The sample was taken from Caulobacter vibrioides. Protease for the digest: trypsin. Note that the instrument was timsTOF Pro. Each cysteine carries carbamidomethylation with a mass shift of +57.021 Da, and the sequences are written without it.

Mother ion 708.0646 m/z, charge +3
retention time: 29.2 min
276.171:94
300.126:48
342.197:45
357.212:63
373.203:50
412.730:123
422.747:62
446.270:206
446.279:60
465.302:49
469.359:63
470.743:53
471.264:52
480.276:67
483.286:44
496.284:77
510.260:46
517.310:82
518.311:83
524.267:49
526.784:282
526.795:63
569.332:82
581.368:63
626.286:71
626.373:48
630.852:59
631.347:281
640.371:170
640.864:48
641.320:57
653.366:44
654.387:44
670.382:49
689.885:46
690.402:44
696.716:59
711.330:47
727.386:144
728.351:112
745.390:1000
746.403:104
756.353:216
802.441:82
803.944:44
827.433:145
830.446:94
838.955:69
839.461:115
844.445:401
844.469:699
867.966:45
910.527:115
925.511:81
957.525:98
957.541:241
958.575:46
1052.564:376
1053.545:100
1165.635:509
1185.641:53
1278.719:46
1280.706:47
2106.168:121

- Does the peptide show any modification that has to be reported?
  No, nothing to report.

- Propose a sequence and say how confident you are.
  #1 KVEAELGPIDILVNNAGITR (99%)

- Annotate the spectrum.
  276.171 [y2], 357.212 [b3], 373.203 [y7++], 412.730 [b8++], 446.270 [y4], 517.310 [y5], 526.784 [b10++], 630.852 [b12-H2O++], 631.347 [y6], 640.864 [y12-H2O++], 670.382 [b6], 689.885 [y13-NH3++], 727.386 [b7], 745.390 [y7], 827.433 [y8-NH3], 830.446 [b16-NH3++], 838.955 [b16++], 839.461 [y16-NH3++], 844.469 [y8], 957.541 [y9], 1052.564 [b10], 1165.635 [b11], 1185.641 [y11], 1278.719 [b12]

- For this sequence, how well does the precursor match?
  The error is -3.5 ppm relative to the theoretical m/z of 708.0671.

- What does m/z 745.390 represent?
  At m/z 745.390: y7, corresponding to the last 7 residues (NNAGITR), charge 1+.

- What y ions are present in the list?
  y2, y4, y5, y6, y7, y8, y9 and y11.